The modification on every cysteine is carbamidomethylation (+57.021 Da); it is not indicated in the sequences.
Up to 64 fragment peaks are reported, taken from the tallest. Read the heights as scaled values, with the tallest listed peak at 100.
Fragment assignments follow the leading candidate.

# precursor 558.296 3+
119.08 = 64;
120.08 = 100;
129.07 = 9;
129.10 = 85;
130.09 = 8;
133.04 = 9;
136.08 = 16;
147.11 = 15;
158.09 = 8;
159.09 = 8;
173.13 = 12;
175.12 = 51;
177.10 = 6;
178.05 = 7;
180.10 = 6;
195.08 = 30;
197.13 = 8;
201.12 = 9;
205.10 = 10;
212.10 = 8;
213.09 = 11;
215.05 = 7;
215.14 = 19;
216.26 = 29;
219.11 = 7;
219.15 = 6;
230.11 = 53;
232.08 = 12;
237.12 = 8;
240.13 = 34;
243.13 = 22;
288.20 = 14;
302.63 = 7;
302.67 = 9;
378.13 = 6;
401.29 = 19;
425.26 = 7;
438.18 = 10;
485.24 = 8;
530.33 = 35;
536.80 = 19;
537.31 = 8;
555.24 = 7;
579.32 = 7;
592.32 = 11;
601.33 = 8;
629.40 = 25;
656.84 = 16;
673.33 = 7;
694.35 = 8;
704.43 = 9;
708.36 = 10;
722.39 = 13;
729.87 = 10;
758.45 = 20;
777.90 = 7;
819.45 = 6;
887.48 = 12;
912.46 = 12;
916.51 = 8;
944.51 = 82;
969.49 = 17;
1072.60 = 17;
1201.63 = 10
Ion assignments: y1 = 175.12 | y2 = 288.20 | y3 = 401.29 | y4 = 530.33 | y5 = 629.40 | y6 = 758.45 | y7 = 887.48 | y8 = 944.51 | y9 = 1072.60 | y9 2+ = 536.80 | y10 2+ = 601.33 | y12 2+ = 722.39 | b2 = 230.11 | y1-NH3 = 158.09 | y10-H2O 2+ = 592.32 | y11-H2O 2+ = 656.84 | y13-NH3 2+ = 777.90 | b2-H2O = 212.10 | b2-NH3 = 213.09
Best candidate: TQLEEKGEEVELIR
Estimated probability: 99%
Bonds covered: 11 of 13
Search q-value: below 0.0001
Protein: 6-phosphogluconate dehydrogenase, decarboxylating (EmuJ_000846400, A0A068Y8L0)
Protein positions: 321-334
Protein's organism: Echinococcus multilocularis
Precursor neutral mass: 1671.866 Da
Order taken from the database: T1-Q2, L3-E4

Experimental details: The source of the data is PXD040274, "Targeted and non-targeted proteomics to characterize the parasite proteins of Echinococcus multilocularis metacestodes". The specimen is from Echinococcus multilocularis. Sample conditions: material: metacestode vesicle tissue; method: nanoLC C18, Q Exactive, data-dependent label-free. Digestion protease: trypsin. Precursors were fragmented using HCD.